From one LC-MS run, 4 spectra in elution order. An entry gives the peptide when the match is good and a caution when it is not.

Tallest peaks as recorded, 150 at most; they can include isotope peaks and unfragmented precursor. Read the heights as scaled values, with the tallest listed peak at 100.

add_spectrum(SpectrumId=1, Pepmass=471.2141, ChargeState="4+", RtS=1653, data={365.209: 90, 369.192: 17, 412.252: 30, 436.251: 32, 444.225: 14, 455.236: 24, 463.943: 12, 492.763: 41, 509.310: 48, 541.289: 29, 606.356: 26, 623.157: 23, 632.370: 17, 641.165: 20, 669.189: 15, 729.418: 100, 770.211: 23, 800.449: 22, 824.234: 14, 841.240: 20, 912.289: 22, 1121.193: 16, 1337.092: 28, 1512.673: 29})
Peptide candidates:
* DGEEGEEAAVAAPEEVKK with an aluminium ion in place of three protons (+23.958 Da) (unlocalised), tentative, 40%
Observed mass: 1880.827 Da
Annotated peaks: 365.209 [y6++], 436.251 [y8++], 623.157 [b6-H2O], 632.370 [y5], 641.165 [b6], 729.418 [y6], 770.211 [b7], 800.449 [y7], 841.240 [b8], 912.289 [b9]

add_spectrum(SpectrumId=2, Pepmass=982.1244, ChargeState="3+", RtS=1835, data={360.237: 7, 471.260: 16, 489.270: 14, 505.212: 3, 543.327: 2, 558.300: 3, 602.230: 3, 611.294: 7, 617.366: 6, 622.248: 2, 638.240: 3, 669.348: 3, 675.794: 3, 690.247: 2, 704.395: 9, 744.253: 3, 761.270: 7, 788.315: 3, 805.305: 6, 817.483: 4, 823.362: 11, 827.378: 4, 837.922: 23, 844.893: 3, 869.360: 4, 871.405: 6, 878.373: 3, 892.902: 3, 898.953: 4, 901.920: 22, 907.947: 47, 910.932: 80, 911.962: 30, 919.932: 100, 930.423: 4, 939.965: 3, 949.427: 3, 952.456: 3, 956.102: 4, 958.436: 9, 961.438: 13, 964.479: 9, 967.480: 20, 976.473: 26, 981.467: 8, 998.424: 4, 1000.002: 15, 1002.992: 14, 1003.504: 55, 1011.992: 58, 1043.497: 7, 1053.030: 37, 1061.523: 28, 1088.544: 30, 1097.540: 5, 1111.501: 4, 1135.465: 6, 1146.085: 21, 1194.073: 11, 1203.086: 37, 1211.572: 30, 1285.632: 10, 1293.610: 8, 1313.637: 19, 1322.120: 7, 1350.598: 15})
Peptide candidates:
* GGSTGYDNAVALPAGGRGDEEELSKENVK + an aluminium ion in place of three protons (+23.958 Da) (site open), tentative, 40%
Observed mass: 2943.351 Da
Annotated peaks: 471.260 [y4-H2O], 489.270 [y4], 505.212 [b6-H2O], 617.366 [y5], 638.240 [b7], 704.395 [y6], 805.305 [b9-H2O], 817.483 [y7], 827.378 [y15-NH3++], 871.405 [y16++], 910.932 [y17-H2O++], 919.932 [y17++], 976.473 [y18++], 1002.992 [y19-H2O++], 1011.992 [y19++], 1061.523 [y20++], 1088.544 [y21-NH3++], 1211.572 [y23++]

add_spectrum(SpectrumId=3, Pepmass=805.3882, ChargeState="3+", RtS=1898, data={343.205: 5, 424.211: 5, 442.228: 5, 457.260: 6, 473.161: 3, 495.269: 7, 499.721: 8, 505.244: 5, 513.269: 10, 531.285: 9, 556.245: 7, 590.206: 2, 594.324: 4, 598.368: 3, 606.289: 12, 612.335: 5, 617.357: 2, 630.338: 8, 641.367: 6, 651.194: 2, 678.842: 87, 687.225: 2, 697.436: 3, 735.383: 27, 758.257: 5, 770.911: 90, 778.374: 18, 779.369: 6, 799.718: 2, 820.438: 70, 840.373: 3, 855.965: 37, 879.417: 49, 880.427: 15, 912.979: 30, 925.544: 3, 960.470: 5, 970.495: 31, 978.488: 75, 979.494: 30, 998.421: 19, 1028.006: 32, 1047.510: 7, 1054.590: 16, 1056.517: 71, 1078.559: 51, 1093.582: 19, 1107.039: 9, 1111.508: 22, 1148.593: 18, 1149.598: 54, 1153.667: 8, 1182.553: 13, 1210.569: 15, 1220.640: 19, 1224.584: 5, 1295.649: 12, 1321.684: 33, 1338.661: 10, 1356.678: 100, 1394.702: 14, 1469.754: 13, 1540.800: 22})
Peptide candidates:
* GGSTGDDNAVALPAGGRGDEEELVK, tentative, 40%
Observed mass: 2413.143 Da
Annotated peaks: 590.206 [b7], 617.357 [y5], 678.842 [y13++], 687.225 [b8-NH3], 735.383 [y14++], 758.257 [b9-NH3], 799.718 [p-NH3+++], 820.438 [y16++], 855.965 [y17++], 912.979 [y18++], 970.495 [y19++], 1028.006 [y20++], 1047.510 [y21-H2O++], 1056.517 [y21++], 1107.039 [y22++], 1338.661 [y13-H2O], 1356.678 [y13], 1469.754 [y14], 1540.800 [y15]

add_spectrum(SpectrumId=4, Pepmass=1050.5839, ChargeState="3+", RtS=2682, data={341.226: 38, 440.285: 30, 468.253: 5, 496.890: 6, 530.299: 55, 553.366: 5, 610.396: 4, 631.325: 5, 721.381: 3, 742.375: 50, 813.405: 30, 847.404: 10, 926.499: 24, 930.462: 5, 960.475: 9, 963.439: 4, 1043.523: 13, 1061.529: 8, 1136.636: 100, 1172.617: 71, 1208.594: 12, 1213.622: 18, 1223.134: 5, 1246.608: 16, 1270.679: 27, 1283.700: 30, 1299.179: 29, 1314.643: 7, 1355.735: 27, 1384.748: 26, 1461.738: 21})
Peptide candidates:
* NILVIGPVPGQK(+57.02)YSEITFPILAPDPATNK, speculative, 30%
* NILVIGPVPGQKYSE(+57.02)ITFPILAPDPATNK, speculative, 5%
The site of the modification is ambiguous.
Observed mass: 3148.730 Da
Annotated peaks (best match): 341.226 [b3], 440.285 [b4], 530.299 [y5], 553.366 [b5], 610.396 [b6], 631.325 [int PGQK(+57.02)Y], 742.375 [y7], 813.405 [y8], 926.499 [y9], 930.462 [y17-NH3++], 1136.636 [y11], 1172.617 [y21++], 1213.622 [y22-NH3++], 1270.679 [y23++], 1283.700 [y12], 1299.179 [y24++], 1355.735 [y25++], 1384.748 [y13]

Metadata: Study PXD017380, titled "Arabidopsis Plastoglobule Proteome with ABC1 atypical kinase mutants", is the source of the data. Source species: Arabidopsis thaliana. Experimental condition: strain: Col-0; time: 2.5 weeks growth; medium: soil, 16 hour photoperiod. Digestion of the proteins employed trypsin. The instrument in this experiment was Q Exactive.